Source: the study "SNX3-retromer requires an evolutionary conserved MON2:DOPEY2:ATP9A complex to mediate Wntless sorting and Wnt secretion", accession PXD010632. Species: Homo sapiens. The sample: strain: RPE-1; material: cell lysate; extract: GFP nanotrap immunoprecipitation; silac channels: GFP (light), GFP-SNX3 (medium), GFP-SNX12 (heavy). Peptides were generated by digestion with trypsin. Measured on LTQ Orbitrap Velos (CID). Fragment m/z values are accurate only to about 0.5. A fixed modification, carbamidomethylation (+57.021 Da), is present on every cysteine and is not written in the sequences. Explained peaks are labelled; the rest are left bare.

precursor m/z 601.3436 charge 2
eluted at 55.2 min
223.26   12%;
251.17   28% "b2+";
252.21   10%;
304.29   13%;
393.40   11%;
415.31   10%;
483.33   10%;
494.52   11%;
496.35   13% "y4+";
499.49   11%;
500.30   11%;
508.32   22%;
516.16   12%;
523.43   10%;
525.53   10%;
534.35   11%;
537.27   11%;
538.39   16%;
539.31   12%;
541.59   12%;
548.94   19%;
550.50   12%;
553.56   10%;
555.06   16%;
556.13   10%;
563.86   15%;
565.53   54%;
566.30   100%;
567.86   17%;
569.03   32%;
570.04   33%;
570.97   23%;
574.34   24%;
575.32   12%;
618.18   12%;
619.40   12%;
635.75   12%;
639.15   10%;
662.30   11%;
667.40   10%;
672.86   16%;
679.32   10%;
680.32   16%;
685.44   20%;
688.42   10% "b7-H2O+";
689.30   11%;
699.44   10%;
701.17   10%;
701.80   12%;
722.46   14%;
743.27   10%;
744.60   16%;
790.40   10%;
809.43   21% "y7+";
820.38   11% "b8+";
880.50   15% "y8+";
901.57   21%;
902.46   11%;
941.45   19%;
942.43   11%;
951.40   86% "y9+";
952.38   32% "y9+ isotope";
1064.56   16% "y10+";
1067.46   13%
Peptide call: HLAAALENLNK[Label:13C(6)15N(2)] (0.99)
Modified residues: a heavy SILAC label on K11; Elemental formula: C46[13C]6H88N14[15N]2O16; Monoisotopic mass: 1200.6706 Da; Mass error: +1.7 ppm; Intensity explained: 21%; Bonds covered: 6 of 10; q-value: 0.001; Observed mass: 1200.673 Da; Residues whose order the peaks leave open: A5-E7, L9-K11